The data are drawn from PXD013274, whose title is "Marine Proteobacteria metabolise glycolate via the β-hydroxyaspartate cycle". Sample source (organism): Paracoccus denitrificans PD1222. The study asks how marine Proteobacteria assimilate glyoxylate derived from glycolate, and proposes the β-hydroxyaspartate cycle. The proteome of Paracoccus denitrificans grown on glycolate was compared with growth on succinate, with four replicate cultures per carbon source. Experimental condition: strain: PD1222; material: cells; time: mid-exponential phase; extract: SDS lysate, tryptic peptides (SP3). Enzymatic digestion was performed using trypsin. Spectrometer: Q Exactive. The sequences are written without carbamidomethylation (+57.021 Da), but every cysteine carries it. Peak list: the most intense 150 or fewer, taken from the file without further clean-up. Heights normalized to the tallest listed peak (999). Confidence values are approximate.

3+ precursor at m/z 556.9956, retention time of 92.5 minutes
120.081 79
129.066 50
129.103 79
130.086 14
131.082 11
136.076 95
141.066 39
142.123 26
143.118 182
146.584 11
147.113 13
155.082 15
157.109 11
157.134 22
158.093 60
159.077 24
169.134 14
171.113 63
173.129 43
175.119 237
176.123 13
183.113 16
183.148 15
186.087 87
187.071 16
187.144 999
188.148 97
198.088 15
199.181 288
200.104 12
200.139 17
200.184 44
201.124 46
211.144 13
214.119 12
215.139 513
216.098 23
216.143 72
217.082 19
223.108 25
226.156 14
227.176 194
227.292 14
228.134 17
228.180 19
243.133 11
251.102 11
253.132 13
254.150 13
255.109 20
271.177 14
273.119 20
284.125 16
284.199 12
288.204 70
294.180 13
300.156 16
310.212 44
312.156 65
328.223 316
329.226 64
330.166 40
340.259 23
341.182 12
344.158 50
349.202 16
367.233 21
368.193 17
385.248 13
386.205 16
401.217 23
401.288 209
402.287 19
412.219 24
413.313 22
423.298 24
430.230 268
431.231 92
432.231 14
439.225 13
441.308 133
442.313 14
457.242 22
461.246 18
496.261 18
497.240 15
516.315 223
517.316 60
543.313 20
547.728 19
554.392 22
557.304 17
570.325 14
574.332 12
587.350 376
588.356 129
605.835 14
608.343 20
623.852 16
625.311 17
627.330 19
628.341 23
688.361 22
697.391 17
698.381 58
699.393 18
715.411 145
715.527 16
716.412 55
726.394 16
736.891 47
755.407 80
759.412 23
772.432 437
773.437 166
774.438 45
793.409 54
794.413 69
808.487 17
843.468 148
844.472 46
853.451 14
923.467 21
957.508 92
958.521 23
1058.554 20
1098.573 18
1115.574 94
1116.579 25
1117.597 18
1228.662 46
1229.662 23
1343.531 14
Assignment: TILILGTNAGQADLIR (0.99)
Formula: C73H129N21O23; Calculated monoisotopic mass: 1667.9570 Da; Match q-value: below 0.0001; Source protein: ATP-dependent carboxylate-amine ligase domain protein, ATP-grasp (Pden_3552, A1B7X8); Position in protein: 4-19; Measured neutral mass: 1667.965 Da; Order not fixed by the main ion series: T1-I2
Interpreted peaks:
175.119: y1
288.204: y2
401.288: y3
516.315: y4
587.350: y5
294.180: y5++
715.411: y6
772.432: y7
843.468: y8
957.508: y9
1058.554: y10
1115.574: y11
1228.662: y12
215.139: b2
328.223: b3
441.308: b4
554.392: b5
157.109: y1-H2O
158.093: y1-NH3
271.177: y2-NH3
570.325: y5-NH3
698.381: y6-NH3
349.202: y6-H2O++
755.407: y7-NH3
605.835: y12-H2O++
310.212: b3-H2O
423.298: b4-H2O
808.487: b8-H2O
187.144: a2
413.313: a4
129.066: internal AG
131.082: internal GT-CO
141.066: internal GT-H2O
143.118: internal LG-CO
159.077: internal GT
171.113: internal LG
186.087: internal NA
187.071: internal AD
198.088: internal TN-H2O
199.181: internal IL-CO
200.104: internal QA
216.098: internal TN
227.176: internal IL
255.109: internal GTN-H2O
273.119: internal GTN
284.199: internal ILG
300.156: internal ADL
340.259: internal ILI
344.158: internal GTNA
385.248: internal ILGT
176.123: y1 isotope
188.148: a2 isotope
200.184: internal IL-CO isotope
216.143: b2 isotope
228.180: internal IL isotope
329.226: b3 isotope
402.287: y3 isotope
442.313: b4 isotope
517.316: y4 isotope
588.356: y5 isotope
716.412: y6 isotope
773.437: y7 isotope
774.438: y7 2nd isotope
844.472: y8 isotope
1116.579: y11 isotope
1229.662: y12 isotope
Likely also present: LTNGFEVISYIPGEK, 3+, precursor 556.30. Ions: y1 147.113, b4 386.205, y4 430.230, y5 543.313, y7 793.409